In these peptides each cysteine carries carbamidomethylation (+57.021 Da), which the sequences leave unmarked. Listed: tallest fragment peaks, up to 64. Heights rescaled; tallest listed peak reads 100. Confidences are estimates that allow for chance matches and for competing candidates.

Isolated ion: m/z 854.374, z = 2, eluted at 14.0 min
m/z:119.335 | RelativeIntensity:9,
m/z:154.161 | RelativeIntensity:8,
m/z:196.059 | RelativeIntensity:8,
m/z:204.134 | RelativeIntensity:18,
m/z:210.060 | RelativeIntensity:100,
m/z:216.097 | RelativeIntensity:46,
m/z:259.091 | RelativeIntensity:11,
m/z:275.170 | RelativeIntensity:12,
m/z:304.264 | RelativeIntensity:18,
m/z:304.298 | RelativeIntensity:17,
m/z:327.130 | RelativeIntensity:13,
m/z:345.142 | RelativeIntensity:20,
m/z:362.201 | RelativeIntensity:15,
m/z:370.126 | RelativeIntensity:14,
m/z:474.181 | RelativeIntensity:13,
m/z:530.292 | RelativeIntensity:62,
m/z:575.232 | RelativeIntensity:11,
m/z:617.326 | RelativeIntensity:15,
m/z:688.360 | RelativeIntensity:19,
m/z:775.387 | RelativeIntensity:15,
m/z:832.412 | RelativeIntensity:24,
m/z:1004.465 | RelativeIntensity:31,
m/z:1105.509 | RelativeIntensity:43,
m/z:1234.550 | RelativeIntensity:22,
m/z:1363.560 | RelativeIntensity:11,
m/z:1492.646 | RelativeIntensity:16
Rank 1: SQEEETGDGSASPASAGK
Match confidence: 0.99
Also possible: none
Modifications: none
Calculated monoisotopic mass: 1706.7231 Da
Bonds covered: 13 of 17
Measured neutral mass: 1706.733 Da
Order not shown by the fragments: S1-Q2, G7-D8, P13-A14, G17-K18
Peaks accounted for: 204.13 (y2+), 275.17 (y3+), 362.20 (y4+), 530.29 (y6+), 617.33 (y7+), 688.36 (y8+), 775.39 (y9+), 832.41 (y10+), 1004.47 (y12+), 1105.51 (y13+), 1234.55 (y14+), 1492.65 (y16+), 216.10 (b2+), 345.14 (b3+), 474.18 (b4+), 327.13 (b3-H2O+), 259.09 (int EE)

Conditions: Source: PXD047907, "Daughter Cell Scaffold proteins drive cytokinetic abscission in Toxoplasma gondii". Sample origin: Toxoplasma gondii GT1. The study characterises Daughter Cell Scaffold proteins (DCS1, DCS2, PP2A-B2/DCS3) needed for cytokinetic abscission in Toxoplasma gondii tachyzoites. HA-tagged auxin-degradable strains and the parental Tir1 strain were used in anti-HA co-immunoprecipitations, with input and bound fractions analysed by mass spectrometry to find interacting partners. Sample conditions: material: tachyzoites. Cleaved with trypsin. Which instrument? Q Exactive.